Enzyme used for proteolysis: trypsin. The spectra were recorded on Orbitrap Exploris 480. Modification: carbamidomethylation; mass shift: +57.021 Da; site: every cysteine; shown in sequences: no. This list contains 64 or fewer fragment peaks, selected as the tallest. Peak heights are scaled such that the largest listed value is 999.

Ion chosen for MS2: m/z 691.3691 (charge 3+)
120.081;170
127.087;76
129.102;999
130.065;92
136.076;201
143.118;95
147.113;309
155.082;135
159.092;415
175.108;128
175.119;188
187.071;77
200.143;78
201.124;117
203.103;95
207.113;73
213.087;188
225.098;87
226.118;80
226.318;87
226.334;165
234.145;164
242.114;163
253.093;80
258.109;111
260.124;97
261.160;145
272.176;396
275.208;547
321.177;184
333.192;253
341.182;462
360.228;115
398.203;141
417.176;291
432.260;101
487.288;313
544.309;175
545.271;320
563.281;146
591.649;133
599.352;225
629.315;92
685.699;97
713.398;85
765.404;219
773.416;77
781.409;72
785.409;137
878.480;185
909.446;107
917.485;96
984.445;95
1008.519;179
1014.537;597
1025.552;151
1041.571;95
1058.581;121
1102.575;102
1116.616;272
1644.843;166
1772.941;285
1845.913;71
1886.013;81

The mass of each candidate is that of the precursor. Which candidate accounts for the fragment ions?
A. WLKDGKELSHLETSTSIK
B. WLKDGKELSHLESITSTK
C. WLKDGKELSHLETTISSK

Candidate C.

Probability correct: 0.99
Ions assigned: 147.113 y1, 234.145 y2, 321.177 y3, 765.404 y7, 878.480 y8, 1102.575 y10, 1644.843 y15, 1772.941 y16, 591.649 y16^3, 1886.013 y17, 129.102 y1-18, 272.176 a2, 685.699 precursor-17^3, 159.092 W immonium